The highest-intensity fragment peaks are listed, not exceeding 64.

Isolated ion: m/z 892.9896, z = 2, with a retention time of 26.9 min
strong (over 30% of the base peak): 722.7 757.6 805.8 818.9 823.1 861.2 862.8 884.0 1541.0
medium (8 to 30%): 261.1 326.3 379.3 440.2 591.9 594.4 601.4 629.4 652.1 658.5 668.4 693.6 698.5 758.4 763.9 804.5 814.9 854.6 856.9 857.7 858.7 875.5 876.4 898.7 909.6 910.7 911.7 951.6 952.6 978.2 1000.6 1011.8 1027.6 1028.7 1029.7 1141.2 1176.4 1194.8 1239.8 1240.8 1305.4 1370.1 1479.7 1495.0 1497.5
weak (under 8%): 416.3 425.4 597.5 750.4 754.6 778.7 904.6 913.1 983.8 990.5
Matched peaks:
ion	m/z
y3 +IQR	416.3
y5 +AN	601.4
y6 +R	757.6
y15^2+	778.7
b7	698.5
b11	1028.7
b14 +RAN	1370.1
y7-18	854.6
b3-18	326.3
p-18^2+	884.0
Suggested sequence: TKNAAVITGGDRANIQR
Estimated probability: 98%
Modifications: none
Elemental formula: C73H129N27O25
Monoisotopic mass: 1783.9653 Da
Precursor mass error: -0.4 ppm
Intensity explained: 17%
Bonds covered: 5 of 16
From protein: AAA family ATPase (FQA18_00705, A0A558GFI9)
Position in protein: 255-271
Neutral mass: 1783.965 Da
Stretches of unproven order: T1-K2, N3-I7, T8-D11, A13-N14, I15-R17

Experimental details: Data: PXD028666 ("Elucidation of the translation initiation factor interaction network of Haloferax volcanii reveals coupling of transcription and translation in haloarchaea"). The sample derives from Haloferax volcanii. Sample details: material: cytoplasmic extract, nickel affinity eluate; extract: His6-tag co-affinity isolation, tryptic digest. enzyme=trypsin. Instrument and fragmentation method: LTQ Orbitrap Velos, CID. Fragment tolerance: 0.5 m/z.